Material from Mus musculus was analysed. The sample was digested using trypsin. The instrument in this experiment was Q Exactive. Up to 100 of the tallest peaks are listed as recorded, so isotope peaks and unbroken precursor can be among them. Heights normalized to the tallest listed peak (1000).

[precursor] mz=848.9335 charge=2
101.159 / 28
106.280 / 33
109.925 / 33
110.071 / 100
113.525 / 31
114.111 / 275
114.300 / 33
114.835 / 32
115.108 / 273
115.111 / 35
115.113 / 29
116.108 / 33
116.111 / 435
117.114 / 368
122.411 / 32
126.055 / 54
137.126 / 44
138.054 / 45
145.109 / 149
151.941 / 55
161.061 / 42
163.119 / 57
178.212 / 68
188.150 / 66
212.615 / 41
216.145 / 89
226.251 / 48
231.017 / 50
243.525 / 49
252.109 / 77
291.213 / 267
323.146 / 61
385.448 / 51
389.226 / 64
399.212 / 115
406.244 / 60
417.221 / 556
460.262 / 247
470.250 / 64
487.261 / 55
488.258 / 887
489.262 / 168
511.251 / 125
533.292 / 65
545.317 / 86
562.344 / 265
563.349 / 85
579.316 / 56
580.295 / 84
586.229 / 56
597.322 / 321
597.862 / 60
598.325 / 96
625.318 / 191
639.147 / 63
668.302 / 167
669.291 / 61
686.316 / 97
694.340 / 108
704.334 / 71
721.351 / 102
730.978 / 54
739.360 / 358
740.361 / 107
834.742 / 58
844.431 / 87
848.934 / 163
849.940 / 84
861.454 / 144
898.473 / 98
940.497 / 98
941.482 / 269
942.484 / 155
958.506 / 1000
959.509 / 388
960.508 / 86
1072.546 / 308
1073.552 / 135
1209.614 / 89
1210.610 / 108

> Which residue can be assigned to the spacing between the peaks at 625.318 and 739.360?
The two peaks differ by 114.042; this matches asparagine (N), residue mass 114.043.

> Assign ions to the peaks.
ion	m/z
Imm-H	110.071
reporter ion	114.111
reporter ion	115.108
reporter ion	115.111
reporter ion	115.113
reporter ion	116.108
reporter ion	116.111
reporter ion	117.114
cleaved tag	145.109
a1	188.150
b1	216.145
int HN	252.109
y1	291.213
int NAH	323.146
a3	389.226
b3-18	399.212
y2	406.244
b3	417.221
a4	460.262
b4-18	470.250
b4	488.258
b4 M+1	489.262
y3-17	545.317
y3	562.344
y3 M+1	563.349
a5	597.322
a5 M+1	598.325
b5	625.318
int PPSDRD	668.302
b6-18	721.351
b6	739.360
b6 M+1	740.361
y6-17	844.431
prec^2+	848.934
y6	861.454
y7-18	940.497
y7-17	941.482
y7-17 M+1	942.484
y7	958.506
y7 M+1	959.509
y7 M+2	960.508
y8	1072.546
y8 M+1	1073.552
y9	1209.614
y9 M+1	1210.610

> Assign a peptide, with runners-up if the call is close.
[+144.1021]-ASNAHNPPSDRDK[+144.1021] (prob. 0.99)

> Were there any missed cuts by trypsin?
After R11; 1 in total.